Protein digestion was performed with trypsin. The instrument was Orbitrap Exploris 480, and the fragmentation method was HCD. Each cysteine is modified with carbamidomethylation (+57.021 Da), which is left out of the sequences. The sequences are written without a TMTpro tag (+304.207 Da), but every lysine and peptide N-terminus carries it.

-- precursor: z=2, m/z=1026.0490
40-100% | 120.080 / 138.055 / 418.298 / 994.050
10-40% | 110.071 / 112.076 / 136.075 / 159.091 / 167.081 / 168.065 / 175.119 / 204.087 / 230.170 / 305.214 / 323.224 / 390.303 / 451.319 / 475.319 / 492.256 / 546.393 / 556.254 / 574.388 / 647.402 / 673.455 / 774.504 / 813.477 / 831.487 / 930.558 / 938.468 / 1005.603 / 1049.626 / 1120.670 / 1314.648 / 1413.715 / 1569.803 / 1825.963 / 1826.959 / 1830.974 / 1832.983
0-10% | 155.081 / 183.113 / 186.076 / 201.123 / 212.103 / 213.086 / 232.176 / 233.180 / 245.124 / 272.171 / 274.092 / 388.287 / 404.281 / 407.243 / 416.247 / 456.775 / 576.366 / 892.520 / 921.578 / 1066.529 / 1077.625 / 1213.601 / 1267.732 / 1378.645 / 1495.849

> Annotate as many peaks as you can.
175.119	y1
556.254	y4
1378.645	y11
418.298	b1
475.319	b2
574.388	b3
673.455	b4
774.504	b5
921.578	b6
1049.626	b7
1120.670	b8
1267.732	b9
1495.849	b11
245.124	y2-NH3
492.256	y4-CH4SO
938.468	y8-CH4SO
1066.529	y9-CH4SO
1213.601	y10-CH4SO
1314.648	y11-CH4SO
1413.715	y12-CH4SO
1569.803	y14-CH4SO
390.303	a1
546.393	a3
994.050	precursor-CH4SO²⁺
120.080	immonium F
305.214	cleaved tag

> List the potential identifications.
LGVVTFQAFIDFM[Oxidation]SR
Confidence: 99%